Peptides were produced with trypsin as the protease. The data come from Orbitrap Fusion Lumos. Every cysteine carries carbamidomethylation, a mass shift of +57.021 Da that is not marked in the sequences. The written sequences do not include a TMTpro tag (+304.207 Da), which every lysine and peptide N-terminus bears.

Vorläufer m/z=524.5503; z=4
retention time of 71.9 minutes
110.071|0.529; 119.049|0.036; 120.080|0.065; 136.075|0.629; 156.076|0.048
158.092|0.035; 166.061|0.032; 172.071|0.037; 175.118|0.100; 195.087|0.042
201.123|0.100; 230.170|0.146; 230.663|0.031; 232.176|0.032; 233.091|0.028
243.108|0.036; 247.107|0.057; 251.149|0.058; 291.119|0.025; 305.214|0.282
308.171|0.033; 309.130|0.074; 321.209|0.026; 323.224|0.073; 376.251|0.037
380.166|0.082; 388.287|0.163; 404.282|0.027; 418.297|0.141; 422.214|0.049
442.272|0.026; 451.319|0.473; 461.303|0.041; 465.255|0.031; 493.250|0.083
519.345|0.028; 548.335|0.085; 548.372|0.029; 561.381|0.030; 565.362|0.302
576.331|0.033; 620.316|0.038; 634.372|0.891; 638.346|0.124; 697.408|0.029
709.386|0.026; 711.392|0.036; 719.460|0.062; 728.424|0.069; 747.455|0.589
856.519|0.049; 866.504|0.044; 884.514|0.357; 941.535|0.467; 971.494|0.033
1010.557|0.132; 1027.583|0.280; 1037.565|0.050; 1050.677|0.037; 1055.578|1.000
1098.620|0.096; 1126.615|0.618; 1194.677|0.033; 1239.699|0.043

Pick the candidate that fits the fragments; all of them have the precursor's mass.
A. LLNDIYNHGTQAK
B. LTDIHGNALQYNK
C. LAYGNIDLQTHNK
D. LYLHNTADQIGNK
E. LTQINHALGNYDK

B; LTDIHGNALQYNK.

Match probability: 99%
Interpreted peaks: y1 +K 451.319, y2 +N 565.362, y3 +Y 728.424, b1 +L 418.297, b2 +T 519.345, b3 +D 634.372, b4 +I 747.455, b5 +H 884.514, b6 +G 941.535, b7 +N 1055.578, b8 +A 1126.615, b9 +L 1239.699, y2-17 548.335, y3-17 711.392, b5-18 866.504, b7-18 1037.565, a4 719.460, a5 856.519, a7 1027.583, a8 1098.620, internal GN 172.071, internal HG 195.087, internal GNA 243.108, internal IH 251.149, internal IHG 308.171, internal HGN 309.130, internal HGNA 380.166, internal IHGN 422.214, imm. H 110.071, imm. Y 136.075, whole tag 305.214